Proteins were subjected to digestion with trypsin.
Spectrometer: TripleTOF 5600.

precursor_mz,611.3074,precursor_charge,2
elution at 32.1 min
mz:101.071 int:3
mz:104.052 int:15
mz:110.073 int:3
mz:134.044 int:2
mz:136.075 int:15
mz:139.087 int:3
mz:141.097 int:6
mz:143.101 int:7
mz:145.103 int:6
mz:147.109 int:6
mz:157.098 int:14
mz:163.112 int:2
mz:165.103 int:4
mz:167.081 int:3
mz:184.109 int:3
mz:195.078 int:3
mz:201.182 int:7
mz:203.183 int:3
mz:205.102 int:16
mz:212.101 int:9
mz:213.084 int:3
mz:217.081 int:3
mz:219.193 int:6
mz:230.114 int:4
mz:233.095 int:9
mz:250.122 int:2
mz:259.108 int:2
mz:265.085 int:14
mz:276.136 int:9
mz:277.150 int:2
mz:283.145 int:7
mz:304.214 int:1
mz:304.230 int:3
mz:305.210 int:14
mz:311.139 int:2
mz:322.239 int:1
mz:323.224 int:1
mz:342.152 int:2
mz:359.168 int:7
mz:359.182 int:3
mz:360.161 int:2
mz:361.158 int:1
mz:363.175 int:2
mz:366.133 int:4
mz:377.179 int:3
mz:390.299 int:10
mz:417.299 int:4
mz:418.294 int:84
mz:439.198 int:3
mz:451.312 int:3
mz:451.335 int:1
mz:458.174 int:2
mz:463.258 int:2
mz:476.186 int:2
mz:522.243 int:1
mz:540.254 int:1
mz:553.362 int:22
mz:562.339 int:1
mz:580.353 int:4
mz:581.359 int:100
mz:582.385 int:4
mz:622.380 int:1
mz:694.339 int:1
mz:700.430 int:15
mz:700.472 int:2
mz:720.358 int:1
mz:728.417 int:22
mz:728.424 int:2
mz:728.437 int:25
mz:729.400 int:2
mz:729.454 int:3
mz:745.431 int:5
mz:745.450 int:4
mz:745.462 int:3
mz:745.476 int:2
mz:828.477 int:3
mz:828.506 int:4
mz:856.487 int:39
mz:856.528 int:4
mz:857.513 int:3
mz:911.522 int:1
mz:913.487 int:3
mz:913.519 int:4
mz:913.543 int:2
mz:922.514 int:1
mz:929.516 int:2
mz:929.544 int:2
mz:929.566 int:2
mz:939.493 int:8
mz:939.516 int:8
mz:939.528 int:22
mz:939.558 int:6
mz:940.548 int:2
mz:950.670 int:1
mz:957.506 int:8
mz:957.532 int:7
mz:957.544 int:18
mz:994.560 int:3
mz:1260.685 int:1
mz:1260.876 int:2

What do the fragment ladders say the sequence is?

The precursor sits at m/z 611.3074 with charge 2+, so the neutral mass is 1220.600 Da.

We read the y series from the C-terminus, starting from water plus a proton (19.018):
y1 134.044: +115.026 = D
y2 265.085: +131.041 = M
y3 366.133: +101.048 = T
Final y -> MH+: 855.47 = a stretch of undetermined residues

From the N-terminus, the b series, with one proton (1.007) as its origin:
b1 418.294: +417.287 = L/I with the terminal +304.21
b2 581.359: +163.065 = Y
b3 728.424: +147.065 = F
b4 856.487: +128.063 = Q
b5 957.532: +101.045 = T
Last b ion to MH+ minus water: 246.06 = possibly D + M

The matched peptide is (+304.21)-LYFQTMD, calculated mass 1220.605 Da. Telling L from I takes more than these masses.

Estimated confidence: fairly high
Peak identities: Imm-Q (101.071), Imm-M (104.052), y(1) (134.044), Imm-Y (136.075), int(TM-CO) (205.102), int(QT-H2O) (212.101), int(QT) (230.114), int(TM) (233.095), y(2) (265.085), int(YF-CO) (283.145), tag ion (305.210), int(YF) (311.139), int(FQT-H2O) (359.168), y(3) (366.133), int(FQT) (377.179), a(1) (390.299), b(1) (418.294), int(YFQ) (439.198), y(4)-H2O (476.186), a(2) (553.362), b(2) (581.359), a(3) (700.430), b(3) (728.424), b(4) (856.487), b(5)-H2O (939.528), b(5) (957.532)